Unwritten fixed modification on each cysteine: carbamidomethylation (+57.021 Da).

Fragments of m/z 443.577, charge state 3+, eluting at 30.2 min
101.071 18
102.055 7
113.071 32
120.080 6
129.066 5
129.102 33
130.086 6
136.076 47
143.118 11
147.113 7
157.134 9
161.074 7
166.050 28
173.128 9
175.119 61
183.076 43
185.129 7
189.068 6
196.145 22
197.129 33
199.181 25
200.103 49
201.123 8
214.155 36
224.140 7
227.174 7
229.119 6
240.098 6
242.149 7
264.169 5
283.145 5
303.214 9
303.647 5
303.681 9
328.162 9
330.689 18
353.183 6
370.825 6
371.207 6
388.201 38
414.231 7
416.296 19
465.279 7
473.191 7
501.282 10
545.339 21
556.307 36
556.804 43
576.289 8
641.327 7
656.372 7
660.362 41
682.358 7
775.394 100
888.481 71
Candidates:
* AQQIIDDELKR	99%
Monoisotopic mass: 1327.7096 Da
Intensity explained: 66%
Backbone bonds with an ion: 9 of 10
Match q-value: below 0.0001
Observed mass: 1327.709 Da
Explained peaks:
101.071 18 immonium Q
102.055 7 immonium E
113.071 32 ?
120.080 6 ?
129.066 5 ?
129.102 33 ?
130.086 6 ?
136.076 47 ?
143.118 11 ?
147.113 7 ?
157.134 9 ?
161.074 7 ?
166.050 28 ?
173.128 9 ?
175.119 61 y1
183.076 43 b2-NH3
185.129 7 ?
189.068 6 ?
196.145 22 ?
197.129 33 ?
199.181 25 int. II-CO
200.103 49 b2
201.123 8 int. ID-CO
214.155 36 int. QI-CO
224.140 7 ?
227.174 7 int. II
229.119 6 int. ID
240.098 6 ?
242.149 7 int. QI
264.169 5 y4-H2O²⁺
283.145 5 ?
303.214 9 y2
303.647 5 ?
303.681 9 ?
328.162 9 b3
330.689 18 y5²⁺
353.183 6 ?
370.825 6 ?
371.207 6 ?
388.201 38 y6²⁺
414.231 7 ?
416.296 19 y3
465.279 7 ?
473.191 7 int. IDDE
501.282 10 y8²⁺
545.339 21 y4
556.307 36 y9-H2O²⁺
556.804 43 y9-NH3²⁺
576.289 8 ?
641.327 7 ?
656.372 7 ?
660.362 41 y5
682.358 7 ?
775.394 100 y6
888.481 71 y7

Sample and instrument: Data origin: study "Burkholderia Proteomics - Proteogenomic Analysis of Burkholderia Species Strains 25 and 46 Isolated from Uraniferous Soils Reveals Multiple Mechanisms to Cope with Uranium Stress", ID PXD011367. Source organism: Burkholderia sp. H5.7(2011). Sample conditions: strain: SRS-46; genome: SAMN08567954; material: cells; treatment: untreated (no uranium); dose: 0 µM uranium; time: 1 day; medium: 4 M medium with 0.04% yeast extract. Proteins were cut into peptides with trypsin. Analysis was carried out on Q Exactive.